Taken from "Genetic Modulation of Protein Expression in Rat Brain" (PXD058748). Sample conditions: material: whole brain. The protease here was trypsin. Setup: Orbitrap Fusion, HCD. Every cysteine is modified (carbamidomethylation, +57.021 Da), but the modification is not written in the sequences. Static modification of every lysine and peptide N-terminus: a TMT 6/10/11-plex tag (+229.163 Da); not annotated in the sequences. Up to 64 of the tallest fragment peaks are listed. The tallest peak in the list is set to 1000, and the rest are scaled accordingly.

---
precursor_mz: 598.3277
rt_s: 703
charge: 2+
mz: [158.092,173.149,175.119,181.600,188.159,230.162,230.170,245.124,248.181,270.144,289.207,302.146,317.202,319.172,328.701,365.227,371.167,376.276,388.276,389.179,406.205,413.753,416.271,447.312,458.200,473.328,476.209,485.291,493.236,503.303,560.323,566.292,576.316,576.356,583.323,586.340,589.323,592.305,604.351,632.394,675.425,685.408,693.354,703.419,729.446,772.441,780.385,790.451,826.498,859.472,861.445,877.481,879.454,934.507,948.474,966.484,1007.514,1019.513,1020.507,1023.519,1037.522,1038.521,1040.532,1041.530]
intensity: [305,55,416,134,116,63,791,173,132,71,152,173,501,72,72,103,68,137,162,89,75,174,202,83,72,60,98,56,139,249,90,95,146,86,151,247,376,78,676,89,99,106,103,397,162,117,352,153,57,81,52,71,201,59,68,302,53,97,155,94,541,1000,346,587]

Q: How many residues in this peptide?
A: It has 10 residues.

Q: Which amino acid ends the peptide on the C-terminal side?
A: It is arginine (R).

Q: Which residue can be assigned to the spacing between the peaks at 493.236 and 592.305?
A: They sit 99.069 apart, and that matches valine (V) (residue mass 99.068).

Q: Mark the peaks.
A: tag ion = 230.170, b4 = 604.351, b1 = 317.202, y1 = 175.119, b5 = 703.419, precursor-H2O²⁺ = 589.323, y8 = 780.385, y1-NH3 = 158.092, b3 = 503.303, b4-H2O = 586.340, b2 = 416.271, y9 = 879.454, y3-NH3 = 302.146, y2-NH3 = 245.124, a2 = 388.276, b6 = 790.451, a1 = 289.207, y5 = 493.236, b6-H2O = 772.441, b5-H2O = 685.408, y7 = 693.354, a5 = 675.425, y5-NH3 = 476.209, y4-NH3 = 389.179, a4 = 576.356, b7-H2O = 859.472, y6 = 592.305, y4 = 406.205, y3 = 319.172, b7 = 877.481, b8 = 934.507, b3-H2O = 485.291, y9-H2O = 861.445

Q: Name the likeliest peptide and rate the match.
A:
1) SVSTVSSGSR (99%)

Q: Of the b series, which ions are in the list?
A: b1, b2, b3, b4, b5, b6, b7 and b8.

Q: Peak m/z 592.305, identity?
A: The peak at m/z 592.305 is the ion y6, which here means the last 6 residues (VSSGSR), charge 1+.